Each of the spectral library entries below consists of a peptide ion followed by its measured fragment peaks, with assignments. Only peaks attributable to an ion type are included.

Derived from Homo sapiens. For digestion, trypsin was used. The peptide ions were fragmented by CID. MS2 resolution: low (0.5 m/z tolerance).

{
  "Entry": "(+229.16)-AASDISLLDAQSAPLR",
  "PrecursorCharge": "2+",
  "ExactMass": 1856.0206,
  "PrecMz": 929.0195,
  "m_z": [301.17,368.29,372.26,385.26,459.34,543.37,574.34,575.32,687.41,742.43,756.45,774.40,775.40,857.44,869.48,870.42,887.49,970.52,1000.57,1083.64,1115.59,1170.60,1283.67,1455.76],
  "rel": [7,6,8,6,6,5,77,33,19,100,6,13,8,14,7,7,14,10,13,5,58,16,31,9],
  "annotation": ["b1","y3-NH3","b2","y3","b3","y5","b4","b4 isotope","b5","y7","b6-H2O","b6","b6 isotope","y8","b7-H2O","b7-NH3","b7","y9","b8","y10","b9","y11","y12","b13-NH3"]
}
Confidence: secure

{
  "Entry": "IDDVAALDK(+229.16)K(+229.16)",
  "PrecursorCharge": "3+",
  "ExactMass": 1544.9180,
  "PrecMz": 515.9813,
  "m_z": [229.19,344.23,367.42,376.28,377.32,415.29,424.78,443.28,444.22,481.33,552.35,585.59,602.16,659.58,698.36,699.36,717.08,813.37],
  "rel": [5,12,37,29,5,16,60,17,5,53,100,38,18,56,15,6,15,3],
  "annotation": ["b2","b3","y2++","y1","y1 isotope","a4","y3++","b4","b4 isotope","y4++","y6++","b6 or b9++","y7++","y8++","b7","b7 isotope","y9++","b8"]
}
Confidence: secure